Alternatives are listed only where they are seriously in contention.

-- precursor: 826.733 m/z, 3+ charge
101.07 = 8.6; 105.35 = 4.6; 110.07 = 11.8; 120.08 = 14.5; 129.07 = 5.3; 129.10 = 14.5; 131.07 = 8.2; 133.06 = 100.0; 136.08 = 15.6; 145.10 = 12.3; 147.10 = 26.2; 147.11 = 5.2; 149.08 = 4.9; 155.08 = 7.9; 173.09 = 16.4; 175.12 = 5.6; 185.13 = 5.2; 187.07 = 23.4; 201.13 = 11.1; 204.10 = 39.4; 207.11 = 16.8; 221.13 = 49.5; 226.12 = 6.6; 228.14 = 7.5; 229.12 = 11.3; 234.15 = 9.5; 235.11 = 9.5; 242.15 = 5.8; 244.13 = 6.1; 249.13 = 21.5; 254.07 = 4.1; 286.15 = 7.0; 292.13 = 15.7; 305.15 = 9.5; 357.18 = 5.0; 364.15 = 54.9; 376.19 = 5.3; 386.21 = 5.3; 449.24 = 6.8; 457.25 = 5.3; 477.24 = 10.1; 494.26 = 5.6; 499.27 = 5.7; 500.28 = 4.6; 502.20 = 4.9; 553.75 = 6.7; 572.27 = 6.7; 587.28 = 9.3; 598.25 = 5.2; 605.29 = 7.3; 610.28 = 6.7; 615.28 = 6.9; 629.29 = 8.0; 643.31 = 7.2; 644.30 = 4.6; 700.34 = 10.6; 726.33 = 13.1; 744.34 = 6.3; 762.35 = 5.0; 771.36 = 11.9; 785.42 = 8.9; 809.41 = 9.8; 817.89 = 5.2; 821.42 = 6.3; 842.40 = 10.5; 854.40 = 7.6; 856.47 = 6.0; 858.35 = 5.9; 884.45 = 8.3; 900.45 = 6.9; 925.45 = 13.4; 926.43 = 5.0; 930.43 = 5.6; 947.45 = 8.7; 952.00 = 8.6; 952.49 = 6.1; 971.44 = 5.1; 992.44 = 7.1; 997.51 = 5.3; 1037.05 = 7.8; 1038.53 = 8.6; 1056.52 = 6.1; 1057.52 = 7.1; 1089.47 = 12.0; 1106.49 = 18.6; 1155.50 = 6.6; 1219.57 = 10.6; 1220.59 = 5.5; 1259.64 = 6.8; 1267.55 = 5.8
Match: TFDLQSDANNILAQGEKDAAATAN
Confidence in the match: 0.99
Chemical formula: C103H164N30O41 | Calculated mass: 2477.1670 Da | Intensity explained: 54% | Backbone bonds with an ion: 12 of 23 | From protein: Mitochondrial import receptor subunit TOM22 (TOM22, P49334) | Protein positions: 129-152 | Species: Saccharomyces cerevisiae
Assigned peaks:
133.06	y1
364.15	b3
221.13	a2
204.10	y2
187.07	y2-NH3
249.13	b2
1106.49	b10
173.09	internal AT
120.08	Imm-F
145.10	internal AT-CO
1089.47	b10-NH3
229.12	internal DL
201.13	internal DL-CO
1219.57	b11
477.24	b4
305.15	y3
587.28	b5-H2O
947.45	y10
101.07	Imm-Q
155.08	internal AT-H2O
228.14	internal NI
605.29	b5
1057.52	y11-H2O
992.44	b9
615.28	y7-H2O
1259.64	y13
449.24	a4
244.13	internal KD
242.15	internal LQ
930.43	y10-NH3
376.19	y4
386.21	internal KDAA
185.13	internal LA
357.18	internal DLQ

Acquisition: The sample was prepared from Saccharomyces cerevisiae. Sample conditions: material: mitochondria; genotype: fmp40 deletion; method: Orbitrap Exploris 480, DDA positive mode. Proteins were subjected to digestion with trypsin. The peptide ions were fragmented by HCD.